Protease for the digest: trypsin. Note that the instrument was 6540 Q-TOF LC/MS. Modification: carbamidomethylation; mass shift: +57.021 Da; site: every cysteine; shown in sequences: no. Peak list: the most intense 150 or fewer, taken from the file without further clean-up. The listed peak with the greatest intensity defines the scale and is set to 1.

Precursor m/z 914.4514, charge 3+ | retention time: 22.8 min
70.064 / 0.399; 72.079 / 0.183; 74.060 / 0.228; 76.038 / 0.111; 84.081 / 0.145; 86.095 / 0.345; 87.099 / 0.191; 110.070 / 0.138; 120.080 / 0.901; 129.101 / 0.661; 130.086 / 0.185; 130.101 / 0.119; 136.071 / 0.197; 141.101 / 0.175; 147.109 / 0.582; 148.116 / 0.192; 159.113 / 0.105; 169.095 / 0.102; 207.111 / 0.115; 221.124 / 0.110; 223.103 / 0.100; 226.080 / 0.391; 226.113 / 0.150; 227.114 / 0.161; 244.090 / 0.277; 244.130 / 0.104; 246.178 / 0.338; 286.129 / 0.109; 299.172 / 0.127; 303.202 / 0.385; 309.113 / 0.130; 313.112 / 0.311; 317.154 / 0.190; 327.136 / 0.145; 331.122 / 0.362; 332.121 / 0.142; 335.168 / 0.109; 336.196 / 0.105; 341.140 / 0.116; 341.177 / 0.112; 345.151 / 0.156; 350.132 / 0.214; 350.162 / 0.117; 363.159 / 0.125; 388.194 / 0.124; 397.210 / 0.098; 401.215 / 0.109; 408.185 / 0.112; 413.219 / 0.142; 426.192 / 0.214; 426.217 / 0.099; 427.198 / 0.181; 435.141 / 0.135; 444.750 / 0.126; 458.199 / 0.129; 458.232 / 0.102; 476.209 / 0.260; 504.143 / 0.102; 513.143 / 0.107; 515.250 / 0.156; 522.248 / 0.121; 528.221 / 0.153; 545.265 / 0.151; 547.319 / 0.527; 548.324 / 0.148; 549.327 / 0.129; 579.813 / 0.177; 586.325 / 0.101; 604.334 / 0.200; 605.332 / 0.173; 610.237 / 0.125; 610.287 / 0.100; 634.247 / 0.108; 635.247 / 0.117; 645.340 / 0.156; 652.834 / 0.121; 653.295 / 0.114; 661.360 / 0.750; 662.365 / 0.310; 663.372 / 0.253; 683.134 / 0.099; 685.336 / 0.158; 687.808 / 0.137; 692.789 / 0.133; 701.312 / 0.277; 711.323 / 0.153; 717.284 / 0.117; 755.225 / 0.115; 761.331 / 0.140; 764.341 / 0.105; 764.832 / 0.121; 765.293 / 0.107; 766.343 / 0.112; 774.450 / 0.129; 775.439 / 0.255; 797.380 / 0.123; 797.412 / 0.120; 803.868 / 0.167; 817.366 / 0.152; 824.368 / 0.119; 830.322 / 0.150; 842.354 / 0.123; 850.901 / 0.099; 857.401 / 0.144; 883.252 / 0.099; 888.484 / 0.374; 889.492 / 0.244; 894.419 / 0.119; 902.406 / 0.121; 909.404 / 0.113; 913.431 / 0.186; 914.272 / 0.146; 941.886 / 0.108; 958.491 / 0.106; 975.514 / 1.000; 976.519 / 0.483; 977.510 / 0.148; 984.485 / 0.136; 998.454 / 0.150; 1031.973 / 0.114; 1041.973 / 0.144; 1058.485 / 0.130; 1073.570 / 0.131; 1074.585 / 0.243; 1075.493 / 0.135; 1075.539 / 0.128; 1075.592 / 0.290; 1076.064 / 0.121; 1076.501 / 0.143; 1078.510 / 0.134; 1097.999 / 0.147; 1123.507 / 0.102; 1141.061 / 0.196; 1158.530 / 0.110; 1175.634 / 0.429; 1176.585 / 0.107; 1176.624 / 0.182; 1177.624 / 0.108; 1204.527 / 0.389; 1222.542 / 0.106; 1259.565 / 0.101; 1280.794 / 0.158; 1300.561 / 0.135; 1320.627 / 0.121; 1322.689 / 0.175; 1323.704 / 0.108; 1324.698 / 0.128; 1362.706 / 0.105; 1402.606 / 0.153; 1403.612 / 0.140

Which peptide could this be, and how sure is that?
ENSLKPQDYEGGTFTVSNLGGPFGVK (0.90)

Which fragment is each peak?
y10: 975.514
immonium F: 120.080
y7: 661.360
y1-H2O: 129.101
y1: 147.109
y5: 547.319
y10 isotope: 976.519
y12: 1175.634
immonium P: 70.064
b2-H2O: 226.080
b10: 1204.527
y3: 303.202
y9: 888.484
b3: 331.122
immonium L/I: 86.095
y2: 246.178
b3-H2O: 313.112
y7 isotope: 662.365
y11 isotope: 1075.592
b2: 244.090
b13-H2O++: 701.312
y7 2nd isotope: 663.372
y9 isotope: 889.492
y11: 1074.585
y1++: 74.060
internal-YEG: 350.132
b4-H2O: 426.192
y6: 604.334
y22-NH3++: 1141.061
y1-NH3: 130.086
immonium V: 72.079
y12-NH3++: 579.813
y13: 1322.689
b13-NH3: 1402.606
y5 isotope: 548.324
b21++: 1097.999
immonium K-NH3: 84.081
y21-H2O++: 1076.501
internal-YEG-H2O: 332.121
b13-NH3 isotope: 1403.612
b9: 1075.493
b12-H2O: 1300.561
b9-NH3: 1058.485
y8: 774.450
y13 2nd isotope: 1324.698
y9++: 444.750
b7: 797.412
b8-H2O: 894.419
internal-PQD: 341.140
b19-H2O++: 1031.973
internal-PFGV: 401.215
y13 isotope: 1323.704
y10-NH3: 958.491

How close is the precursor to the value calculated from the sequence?
Calculated m/z: 914.4521; error: -0.7 ppm.